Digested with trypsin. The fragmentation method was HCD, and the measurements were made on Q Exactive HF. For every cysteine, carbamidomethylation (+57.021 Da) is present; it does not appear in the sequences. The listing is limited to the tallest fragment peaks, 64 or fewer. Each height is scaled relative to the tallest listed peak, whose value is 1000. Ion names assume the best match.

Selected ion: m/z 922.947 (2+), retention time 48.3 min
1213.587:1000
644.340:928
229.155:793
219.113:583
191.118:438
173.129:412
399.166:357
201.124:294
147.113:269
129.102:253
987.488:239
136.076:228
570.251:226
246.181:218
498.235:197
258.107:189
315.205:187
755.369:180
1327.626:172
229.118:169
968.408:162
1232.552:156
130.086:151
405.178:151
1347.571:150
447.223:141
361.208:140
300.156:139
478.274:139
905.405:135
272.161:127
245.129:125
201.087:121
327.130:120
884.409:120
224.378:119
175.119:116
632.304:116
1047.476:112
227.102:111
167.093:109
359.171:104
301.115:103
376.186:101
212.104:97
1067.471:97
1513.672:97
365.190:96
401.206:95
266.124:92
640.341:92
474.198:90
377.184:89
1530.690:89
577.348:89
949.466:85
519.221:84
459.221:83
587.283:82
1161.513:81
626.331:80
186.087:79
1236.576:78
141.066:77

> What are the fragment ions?
y1: 147.113
y2: 246.181
y3: 361.208
y5: 644.340
y8: 987.488
y10: 1213.587
y11: 1327.626
b2: 219.113
b4: 447.223
b6: 632.304
y1-18: 129.102
y1-17: 130.086
y2-17: 229.155
y5-18: 626.331
y6-17: 755.369
a2: 191.118
internal AN: 186.087
internal NP: 212.104
internal PE: 227.102
internal ID: 229.118
internal IDA: 300.156
internal DAN: 301.115
internal FID: 376.186
internal PWD: 399.166
internal PWDV: 498.235
internal PESQQ: 570.251

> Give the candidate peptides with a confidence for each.
AFIDANPESQQPWDVK
Certainty: 0.99
Close rivals: nothing close
Probable co-eluting peptide: TVAEVDANYEDFQFAK, charge 2, m/z 923.93; its peaks: b2 201.124, b3 272.161, b4 401.206, y5 640.341, y7 884.409, y8 1047.476, y10 1232.552